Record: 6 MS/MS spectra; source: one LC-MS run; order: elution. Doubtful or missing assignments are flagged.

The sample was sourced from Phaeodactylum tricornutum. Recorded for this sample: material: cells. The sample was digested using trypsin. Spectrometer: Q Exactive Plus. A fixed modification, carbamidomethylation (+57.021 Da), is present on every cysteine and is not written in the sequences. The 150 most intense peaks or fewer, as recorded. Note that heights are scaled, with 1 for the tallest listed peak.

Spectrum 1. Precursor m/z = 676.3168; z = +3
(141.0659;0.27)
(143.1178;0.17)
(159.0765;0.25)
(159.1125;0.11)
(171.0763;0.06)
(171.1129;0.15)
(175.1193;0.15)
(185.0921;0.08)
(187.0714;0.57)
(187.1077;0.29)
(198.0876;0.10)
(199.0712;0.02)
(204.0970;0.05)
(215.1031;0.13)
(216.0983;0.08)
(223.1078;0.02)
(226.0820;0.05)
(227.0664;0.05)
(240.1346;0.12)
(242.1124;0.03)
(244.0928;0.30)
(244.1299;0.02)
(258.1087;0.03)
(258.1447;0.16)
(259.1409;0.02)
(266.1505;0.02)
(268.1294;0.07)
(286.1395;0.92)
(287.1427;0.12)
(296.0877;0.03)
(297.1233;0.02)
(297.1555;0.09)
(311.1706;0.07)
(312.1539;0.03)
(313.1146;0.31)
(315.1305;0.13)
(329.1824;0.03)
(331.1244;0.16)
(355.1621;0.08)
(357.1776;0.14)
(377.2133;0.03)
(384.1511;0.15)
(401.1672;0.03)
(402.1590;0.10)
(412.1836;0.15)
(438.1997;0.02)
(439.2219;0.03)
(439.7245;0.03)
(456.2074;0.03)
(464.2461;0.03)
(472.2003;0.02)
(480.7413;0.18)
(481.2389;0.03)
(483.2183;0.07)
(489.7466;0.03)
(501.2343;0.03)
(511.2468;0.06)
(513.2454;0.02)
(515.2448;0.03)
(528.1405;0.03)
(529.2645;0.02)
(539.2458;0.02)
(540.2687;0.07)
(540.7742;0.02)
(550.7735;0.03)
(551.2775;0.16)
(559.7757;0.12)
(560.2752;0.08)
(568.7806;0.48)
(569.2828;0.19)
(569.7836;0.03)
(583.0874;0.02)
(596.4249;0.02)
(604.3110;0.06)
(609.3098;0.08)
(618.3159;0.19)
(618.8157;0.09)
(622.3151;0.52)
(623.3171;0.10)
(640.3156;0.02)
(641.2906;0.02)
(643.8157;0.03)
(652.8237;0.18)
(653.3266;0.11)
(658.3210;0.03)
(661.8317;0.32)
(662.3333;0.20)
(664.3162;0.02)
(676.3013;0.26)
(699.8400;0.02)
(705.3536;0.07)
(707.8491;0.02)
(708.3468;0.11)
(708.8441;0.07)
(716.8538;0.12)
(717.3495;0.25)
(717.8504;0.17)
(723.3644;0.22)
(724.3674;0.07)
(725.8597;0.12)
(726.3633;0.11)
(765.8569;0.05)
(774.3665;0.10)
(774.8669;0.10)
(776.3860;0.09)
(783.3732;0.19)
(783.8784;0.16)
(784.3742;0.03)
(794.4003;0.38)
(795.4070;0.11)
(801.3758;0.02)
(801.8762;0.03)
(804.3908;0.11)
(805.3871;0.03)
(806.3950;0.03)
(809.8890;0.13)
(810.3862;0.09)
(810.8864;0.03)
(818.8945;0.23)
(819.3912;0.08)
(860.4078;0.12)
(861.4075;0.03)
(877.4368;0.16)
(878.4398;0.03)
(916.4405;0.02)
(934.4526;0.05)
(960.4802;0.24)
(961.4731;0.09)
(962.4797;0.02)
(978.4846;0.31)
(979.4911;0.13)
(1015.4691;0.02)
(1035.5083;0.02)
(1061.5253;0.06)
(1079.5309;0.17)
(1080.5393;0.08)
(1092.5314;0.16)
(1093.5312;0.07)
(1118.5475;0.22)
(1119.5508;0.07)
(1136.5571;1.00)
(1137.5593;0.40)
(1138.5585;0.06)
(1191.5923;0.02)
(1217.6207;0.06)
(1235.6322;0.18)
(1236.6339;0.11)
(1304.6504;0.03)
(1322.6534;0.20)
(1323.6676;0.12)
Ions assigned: none
Match: no reliable match

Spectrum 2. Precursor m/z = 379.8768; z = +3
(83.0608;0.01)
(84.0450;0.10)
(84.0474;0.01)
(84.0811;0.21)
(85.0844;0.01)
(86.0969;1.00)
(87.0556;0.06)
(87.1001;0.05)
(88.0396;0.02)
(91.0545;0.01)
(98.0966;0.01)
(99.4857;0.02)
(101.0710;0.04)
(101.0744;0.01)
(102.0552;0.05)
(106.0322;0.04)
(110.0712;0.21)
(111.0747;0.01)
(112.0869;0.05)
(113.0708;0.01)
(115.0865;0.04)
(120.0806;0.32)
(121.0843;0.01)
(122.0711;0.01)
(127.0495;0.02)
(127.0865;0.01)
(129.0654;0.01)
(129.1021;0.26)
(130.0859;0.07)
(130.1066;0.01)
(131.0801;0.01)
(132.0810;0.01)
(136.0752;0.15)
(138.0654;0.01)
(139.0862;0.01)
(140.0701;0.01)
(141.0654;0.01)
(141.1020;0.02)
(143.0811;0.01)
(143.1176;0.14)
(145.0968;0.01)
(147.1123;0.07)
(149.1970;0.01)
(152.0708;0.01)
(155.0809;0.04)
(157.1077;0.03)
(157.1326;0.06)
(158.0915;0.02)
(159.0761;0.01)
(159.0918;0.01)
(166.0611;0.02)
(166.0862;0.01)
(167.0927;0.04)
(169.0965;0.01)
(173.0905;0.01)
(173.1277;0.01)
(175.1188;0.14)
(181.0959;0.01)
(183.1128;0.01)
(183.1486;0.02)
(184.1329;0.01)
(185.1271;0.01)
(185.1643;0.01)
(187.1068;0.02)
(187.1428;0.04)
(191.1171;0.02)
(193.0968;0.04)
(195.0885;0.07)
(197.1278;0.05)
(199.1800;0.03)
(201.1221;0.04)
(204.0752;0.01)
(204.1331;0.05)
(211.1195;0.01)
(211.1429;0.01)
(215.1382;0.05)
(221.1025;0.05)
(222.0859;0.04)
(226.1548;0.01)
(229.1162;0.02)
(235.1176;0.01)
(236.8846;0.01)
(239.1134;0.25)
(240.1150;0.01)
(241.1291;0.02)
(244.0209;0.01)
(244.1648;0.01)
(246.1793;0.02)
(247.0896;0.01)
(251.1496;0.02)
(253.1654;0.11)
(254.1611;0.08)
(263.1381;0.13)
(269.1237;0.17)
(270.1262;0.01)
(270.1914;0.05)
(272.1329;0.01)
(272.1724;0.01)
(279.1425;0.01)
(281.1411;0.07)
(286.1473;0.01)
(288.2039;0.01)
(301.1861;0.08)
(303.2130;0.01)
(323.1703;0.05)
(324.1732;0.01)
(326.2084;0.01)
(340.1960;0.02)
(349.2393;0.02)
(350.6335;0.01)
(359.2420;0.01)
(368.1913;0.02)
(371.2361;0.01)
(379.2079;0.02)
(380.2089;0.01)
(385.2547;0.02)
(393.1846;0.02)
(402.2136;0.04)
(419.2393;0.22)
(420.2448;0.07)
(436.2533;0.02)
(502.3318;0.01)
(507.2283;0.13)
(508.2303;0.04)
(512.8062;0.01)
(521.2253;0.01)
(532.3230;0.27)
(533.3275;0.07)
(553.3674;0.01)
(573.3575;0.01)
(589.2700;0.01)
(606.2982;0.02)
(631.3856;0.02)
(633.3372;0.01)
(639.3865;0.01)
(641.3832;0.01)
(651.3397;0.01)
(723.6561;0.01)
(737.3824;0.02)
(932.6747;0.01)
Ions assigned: 84.0450: Q-NH3 immonium, 86.0969: L/I immonium, 87.1001: L/I immonium M+1, 101.0710: a1, 112.0869: R-NH3 immonium, 120.0806: F immonium, 121.0843: F immonium M+1, 157.1077: y1-H2O, 158.0915: y1-NH3, 175.1188: y1, 254.1611: y2-H2O, 272.1724: y2, 340.1960: y5 2+, 385.2547: y3, 532.3230: y4, 533.3275: y4 M+1, 589.2700: b5-NH3, 606.2982: b5
Match: QSRSFFLPR (0.70)

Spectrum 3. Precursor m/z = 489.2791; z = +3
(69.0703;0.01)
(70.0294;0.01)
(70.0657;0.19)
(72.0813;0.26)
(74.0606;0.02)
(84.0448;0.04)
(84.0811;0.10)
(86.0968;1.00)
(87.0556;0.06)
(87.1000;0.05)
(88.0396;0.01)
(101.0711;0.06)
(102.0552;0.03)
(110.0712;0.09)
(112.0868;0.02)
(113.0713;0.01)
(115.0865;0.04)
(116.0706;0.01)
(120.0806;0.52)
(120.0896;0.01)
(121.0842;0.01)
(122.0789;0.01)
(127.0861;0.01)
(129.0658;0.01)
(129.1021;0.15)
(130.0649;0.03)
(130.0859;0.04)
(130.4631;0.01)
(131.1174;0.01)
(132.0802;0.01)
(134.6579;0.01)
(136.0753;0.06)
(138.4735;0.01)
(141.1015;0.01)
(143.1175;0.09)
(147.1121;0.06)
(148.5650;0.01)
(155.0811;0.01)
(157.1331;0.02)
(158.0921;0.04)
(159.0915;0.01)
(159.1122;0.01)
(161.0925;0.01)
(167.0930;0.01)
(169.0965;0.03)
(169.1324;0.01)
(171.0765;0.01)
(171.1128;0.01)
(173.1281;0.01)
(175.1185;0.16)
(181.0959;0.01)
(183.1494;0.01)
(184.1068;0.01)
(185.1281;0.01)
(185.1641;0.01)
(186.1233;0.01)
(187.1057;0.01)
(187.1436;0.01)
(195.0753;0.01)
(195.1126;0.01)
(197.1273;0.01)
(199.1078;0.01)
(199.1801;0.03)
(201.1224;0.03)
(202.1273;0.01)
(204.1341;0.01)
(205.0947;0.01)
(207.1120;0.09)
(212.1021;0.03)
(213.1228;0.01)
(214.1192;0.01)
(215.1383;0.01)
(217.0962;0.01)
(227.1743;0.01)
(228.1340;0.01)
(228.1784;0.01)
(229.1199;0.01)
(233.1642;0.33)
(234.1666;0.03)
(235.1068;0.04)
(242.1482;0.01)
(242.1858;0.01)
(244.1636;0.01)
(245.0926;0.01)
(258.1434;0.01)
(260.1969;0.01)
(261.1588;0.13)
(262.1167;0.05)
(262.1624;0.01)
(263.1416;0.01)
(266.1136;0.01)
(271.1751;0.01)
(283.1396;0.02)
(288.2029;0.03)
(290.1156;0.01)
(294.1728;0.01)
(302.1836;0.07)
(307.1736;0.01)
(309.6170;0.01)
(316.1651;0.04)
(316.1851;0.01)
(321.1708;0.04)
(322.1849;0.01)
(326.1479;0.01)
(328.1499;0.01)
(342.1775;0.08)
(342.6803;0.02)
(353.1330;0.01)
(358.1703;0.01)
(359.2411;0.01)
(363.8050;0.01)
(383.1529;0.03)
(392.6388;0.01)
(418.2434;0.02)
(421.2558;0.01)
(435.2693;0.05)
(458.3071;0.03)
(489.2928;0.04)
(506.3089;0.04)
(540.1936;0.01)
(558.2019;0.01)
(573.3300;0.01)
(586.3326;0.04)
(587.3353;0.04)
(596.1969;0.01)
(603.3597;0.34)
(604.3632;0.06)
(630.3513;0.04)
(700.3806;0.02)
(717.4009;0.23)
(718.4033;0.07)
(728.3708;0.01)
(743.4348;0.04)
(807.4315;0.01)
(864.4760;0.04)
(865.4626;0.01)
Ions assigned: none
Match: no reliable match

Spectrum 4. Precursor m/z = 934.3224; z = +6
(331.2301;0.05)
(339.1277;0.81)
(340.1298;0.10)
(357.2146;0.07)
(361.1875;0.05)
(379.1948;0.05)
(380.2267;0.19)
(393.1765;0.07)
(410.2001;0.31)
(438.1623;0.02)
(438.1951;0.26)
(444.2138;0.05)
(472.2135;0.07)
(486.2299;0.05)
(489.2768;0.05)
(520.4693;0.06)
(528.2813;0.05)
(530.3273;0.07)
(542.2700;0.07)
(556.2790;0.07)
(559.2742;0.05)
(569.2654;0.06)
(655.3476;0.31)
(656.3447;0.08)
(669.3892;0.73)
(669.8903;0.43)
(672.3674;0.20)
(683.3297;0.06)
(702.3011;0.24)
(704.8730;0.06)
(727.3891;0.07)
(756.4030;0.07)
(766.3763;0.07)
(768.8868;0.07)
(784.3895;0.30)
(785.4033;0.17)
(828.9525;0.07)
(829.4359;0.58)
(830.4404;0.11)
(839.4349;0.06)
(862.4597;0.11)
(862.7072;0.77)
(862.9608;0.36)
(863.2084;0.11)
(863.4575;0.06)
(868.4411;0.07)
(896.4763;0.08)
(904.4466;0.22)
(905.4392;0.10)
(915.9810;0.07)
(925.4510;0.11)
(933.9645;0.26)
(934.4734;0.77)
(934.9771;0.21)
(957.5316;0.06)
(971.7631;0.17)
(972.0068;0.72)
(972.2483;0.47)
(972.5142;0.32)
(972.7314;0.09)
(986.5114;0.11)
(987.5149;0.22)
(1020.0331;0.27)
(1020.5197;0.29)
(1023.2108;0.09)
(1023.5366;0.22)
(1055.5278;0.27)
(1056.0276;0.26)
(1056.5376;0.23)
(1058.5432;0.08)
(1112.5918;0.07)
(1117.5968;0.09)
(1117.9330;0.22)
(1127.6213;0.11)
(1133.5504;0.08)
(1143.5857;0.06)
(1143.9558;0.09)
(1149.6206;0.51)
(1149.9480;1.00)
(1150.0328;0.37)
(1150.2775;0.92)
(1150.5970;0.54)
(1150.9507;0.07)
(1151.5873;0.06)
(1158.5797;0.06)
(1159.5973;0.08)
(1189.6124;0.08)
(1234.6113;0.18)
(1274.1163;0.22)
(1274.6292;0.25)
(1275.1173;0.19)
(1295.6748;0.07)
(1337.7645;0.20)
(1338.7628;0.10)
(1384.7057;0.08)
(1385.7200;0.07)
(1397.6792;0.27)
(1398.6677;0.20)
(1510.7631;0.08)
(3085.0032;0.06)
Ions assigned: none
Match: no reliable match

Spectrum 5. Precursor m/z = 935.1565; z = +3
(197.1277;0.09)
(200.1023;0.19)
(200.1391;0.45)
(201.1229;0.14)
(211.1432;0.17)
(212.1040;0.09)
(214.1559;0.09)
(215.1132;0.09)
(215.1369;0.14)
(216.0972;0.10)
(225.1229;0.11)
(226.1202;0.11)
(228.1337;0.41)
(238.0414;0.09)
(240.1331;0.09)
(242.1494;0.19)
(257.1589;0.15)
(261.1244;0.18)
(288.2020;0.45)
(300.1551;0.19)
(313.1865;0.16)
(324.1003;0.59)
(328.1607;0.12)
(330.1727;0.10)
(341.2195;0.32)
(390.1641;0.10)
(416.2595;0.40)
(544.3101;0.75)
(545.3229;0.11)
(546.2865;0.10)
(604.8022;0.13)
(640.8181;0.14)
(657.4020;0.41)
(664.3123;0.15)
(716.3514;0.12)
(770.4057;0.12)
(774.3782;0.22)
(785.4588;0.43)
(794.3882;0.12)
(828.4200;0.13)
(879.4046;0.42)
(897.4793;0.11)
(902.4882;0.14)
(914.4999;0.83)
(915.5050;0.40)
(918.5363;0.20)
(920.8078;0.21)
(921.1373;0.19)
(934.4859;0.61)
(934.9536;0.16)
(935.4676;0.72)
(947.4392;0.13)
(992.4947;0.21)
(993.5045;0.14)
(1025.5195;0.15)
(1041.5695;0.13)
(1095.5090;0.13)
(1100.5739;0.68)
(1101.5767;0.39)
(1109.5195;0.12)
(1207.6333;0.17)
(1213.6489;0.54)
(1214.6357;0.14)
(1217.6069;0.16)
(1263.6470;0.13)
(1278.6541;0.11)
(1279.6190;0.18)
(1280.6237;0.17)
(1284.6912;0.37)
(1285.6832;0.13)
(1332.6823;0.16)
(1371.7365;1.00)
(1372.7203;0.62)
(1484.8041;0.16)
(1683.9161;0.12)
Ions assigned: none
Match: no reliable match

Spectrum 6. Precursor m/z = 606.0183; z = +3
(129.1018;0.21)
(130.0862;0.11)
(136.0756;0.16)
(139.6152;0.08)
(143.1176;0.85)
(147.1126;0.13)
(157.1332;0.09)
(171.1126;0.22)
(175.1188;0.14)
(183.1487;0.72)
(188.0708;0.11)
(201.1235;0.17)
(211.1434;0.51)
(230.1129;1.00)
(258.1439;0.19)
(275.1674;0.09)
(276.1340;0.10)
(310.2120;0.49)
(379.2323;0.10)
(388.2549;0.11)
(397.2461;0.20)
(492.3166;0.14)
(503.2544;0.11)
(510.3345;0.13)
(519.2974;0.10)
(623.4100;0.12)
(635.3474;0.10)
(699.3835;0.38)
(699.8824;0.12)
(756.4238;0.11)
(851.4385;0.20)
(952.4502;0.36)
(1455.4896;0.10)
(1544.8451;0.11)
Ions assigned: 129.1018: y1-H2O, 130.0862: y1-NH3, 143.1176: a2, 147.1126: y1, 171.1126: b2, 230.1129: internal ATG, 258.1439: y2-NH3, 275.1674: y2, 310.2120: internal VPI, 388.2549: y3, 397.2461: internal PIVS, 503.2544: y9-H2O 2+, 519.2974: y4, 623.4100: internal PIVSLL, 851.4385: y7
Match: AVPIVSLLATGFQMLQK (0.90)
Modifications: none; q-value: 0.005